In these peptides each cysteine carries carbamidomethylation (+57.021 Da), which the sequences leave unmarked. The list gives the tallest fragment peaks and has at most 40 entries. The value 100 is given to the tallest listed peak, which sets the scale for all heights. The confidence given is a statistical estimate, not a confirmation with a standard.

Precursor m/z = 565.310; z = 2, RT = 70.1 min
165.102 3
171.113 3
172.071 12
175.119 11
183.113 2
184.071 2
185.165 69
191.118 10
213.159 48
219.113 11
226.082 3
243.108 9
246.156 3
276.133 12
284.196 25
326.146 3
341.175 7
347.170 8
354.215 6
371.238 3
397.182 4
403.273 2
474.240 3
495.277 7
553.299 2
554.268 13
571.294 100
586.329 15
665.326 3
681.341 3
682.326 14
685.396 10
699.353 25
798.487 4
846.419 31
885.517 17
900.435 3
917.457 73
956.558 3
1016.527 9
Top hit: IVAFQPNNAR (99%)
Elemental formula: C50H80N16O14; Calculated monoisotopic mass: 1128.6040 Da; Backbone bonds with an ion: 8 of 9; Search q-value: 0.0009; Precursor neutral mass: 1128.605 Da; Stretches of unproven order: none
Fragment assignments:
165.102 3 unknown
171.113 3 internal VA
172.071 12 unknown
175.119 11 y1
183.113 2 unknown
184.071 2 unknown
185.165 69 a2
191.118 10 internal AF-CO
213.159 48 b2
219.113 11 internal AF
226.082 3 unknown
243.108 9 unknown
246.156 3 y2
276.133 12 internal FQ
284.196 25 b3
326.146 3 internal PNN
341.175 7 unknown
347.170 8 internal AFQ
354.215 6 unknown
371.238 3 unknown
397.182 4 internal PNNA
403.273 2 unknown
474.240 3 y4
495.277 7 unknown
553.299 2 unknown
554.268 13 y5-NH3
571.294 100 y5
586.329 15 unknown
665.326 3 unknown
681.341 3 unknown
682.326 14 y6-NH3
685.396 10 unknown
699.353 25 y6
798.487 4 unknown
846.419 31 y7
885.517 17 unknown
900.435 3 y8-NH3
917.457 73 y8
956.558 3 unknown
1016.527 9 y9

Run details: Experimental condition: organism: Trichodesmium; material: colonies of mixed morphology; setting: open ocean surface, subtropical Atlantic; extract: SDS protein extract, tryptic digest. Cleavage enzyme: trypsin. Spectra from Q Exactive HF.